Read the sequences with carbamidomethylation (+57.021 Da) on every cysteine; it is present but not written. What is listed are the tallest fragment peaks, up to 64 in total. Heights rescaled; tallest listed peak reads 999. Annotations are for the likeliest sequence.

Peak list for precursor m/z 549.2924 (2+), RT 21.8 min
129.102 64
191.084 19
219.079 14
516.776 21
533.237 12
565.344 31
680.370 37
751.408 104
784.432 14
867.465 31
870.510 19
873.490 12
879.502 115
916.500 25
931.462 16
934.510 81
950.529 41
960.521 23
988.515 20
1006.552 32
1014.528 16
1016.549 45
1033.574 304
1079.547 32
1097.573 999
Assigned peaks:
1097.573 prec
879.502 y7
751.408 y6
680.370 y5
565.344 y4
916.500 b8
191.084 a2
219.079 b2
533.237 b5
Best match: M[+15.9949]AKADKVRY
How sure: confident
Calculated monoisotopic mass: 1096.5699 Da
Cleavages seen: 5 of 8
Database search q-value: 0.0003
Precursor neutral mass: 1096.570 Da
Residues the ladder does not order: M1-A2, K6-R8

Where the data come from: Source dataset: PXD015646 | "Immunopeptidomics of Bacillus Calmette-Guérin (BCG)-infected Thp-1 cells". Conditions of this sample: organism: Homo sapiens infected with Mycobacterium bovis BCG; strain: THP-1; material: macrophage-like cells (PMA-differentiated); treatment: infection with BCG-GFP; extract: HLA class I-bound peptides (W6/32 immunoprecipitation); fraction: pooled odd HPLC fractions. No enzymatic digestion preceded the measurement of these peptides. Instrument for these spectra: Orbitrap Fusion Lumos.